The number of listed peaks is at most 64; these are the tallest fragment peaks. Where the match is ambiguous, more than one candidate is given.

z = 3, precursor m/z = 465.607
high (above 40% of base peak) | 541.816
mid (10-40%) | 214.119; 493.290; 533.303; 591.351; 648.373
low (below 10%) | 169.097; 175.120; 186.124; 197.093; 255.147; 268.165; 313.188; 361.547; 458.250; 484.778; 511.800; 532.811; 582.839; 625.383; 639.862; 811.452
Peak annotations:
169.097  internal-AP
175.120  y_1
186.124  a_2
197.093  b_2-NH3
214.119  b_2
255.147  y_2-NH3
313.188  b_3
361.547  y_10^3+
458.250  internal-PGFR
484.778  y_9-NH3^2+
493.290  y_9^2+
533.303  y_10-NH3^2+
541.816  y_10^2+
582.839  y_11-NH3^2+
591.351  y_11^2+
625.383  y_6
639.862  y_12-NH3^2+
648.373  y_12^2+
Top candidate: VNVPGFRPGKAPR [99%]
PTMs: none; Monoisotopic mass: 1393.7943 Da; Matched intensity: 97%; Bonds covered: 6 of 12; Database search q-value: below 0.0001; Precursor neutral mass: 1393.799 Da; Residues the ladder does not order: G5-R7, P8-P12

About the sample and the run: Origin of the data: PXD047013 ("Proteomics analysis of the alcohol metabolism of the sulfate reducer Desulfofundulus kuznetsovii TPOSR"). Sample origin: Desulfofundulus sp. TPOSR. Experimental condition: strain: TPOSR (DSM 110707); genome: GCF_011393055.1; material: cells; treatment: lactate (20 mM) as electron donor; time: mid-exponential phase. Protease used: trypsin. How were the spectra acquired? On Orbitrap Exploris 480, using HCD.